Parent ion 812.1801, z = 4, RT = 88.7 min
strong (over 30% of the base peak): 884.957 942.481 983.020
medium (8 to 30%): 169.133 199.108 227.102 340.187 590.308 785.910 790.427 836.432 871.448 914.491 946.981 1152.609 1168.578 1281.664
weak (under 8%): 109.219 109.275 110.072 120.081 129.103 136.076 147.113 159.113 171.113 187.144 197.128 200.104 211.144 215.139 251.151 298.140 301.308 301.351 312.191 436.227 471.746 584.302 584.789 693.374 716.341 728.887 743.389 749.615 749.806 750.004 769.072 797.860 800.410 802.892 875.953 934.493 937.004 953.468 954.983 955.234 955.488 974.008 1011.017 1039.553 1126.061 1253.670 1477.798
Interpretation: AMRGIVN[+0.9840]GAAPELPVPTGGPMAGAREQALAVSR (0.85); else something unlisted (0.15)
Mods: deamidation on N7
Chemical formula: C138H233N43O43S2
Mass error: +3.2 ppm
Cleavages seen: 11 of 32
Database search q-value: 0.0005
Protein: V-type proton ATPase subunit B, brain isoform (Atp6v1b2, P62814)
Protein's organism: Mus musculus
Observed mass: 3244.691 Da
Stretches of unproven order: A1-N7, P11-E12, P20-R33
Assigned peaks: y14++ = 728.89, y16++ +GG = 785.91, y17++ +T = 836.43, y18++ +P = 884.96, y18+++ = 590.31, y19++ +V = 934.49, y20++ +P = 983.02, y21+++ +L = 693.37, y23++ +PE = 1152.61, b7 = 743.39, b8 +G = 800.41, b9 +A = 871.45, b9++ = 436.23, b10 +A = 942.48, b10++ = 471.75, b12 +PE = 1168.58, b12++ = 584.79, b13 +L = 1281.66, b15 +PV = 1477.80, y18-H2O++ = 875.95, y20-H2O++ = 974.01, a10 = 914.49, a13 = 1253.67, internal PV-CO = 169.13, internal GI = 171.11, internal PV = 197.13, internal PT = 199.11, internal QA = 200.10, internal LP = 211.14, internal PE = 227.10, internal APE = 298.14, internal PEL = 340.19

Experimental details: Sampled organism(s): Mus musculus. The sample: strain: C57BL/10J; extract: SDS lysate, MED FASP LysC and trypsin digest. Proteins were subjected to digestion with trypsin. The spectra come from Q Exactive HF, and fragmentation was by HCD.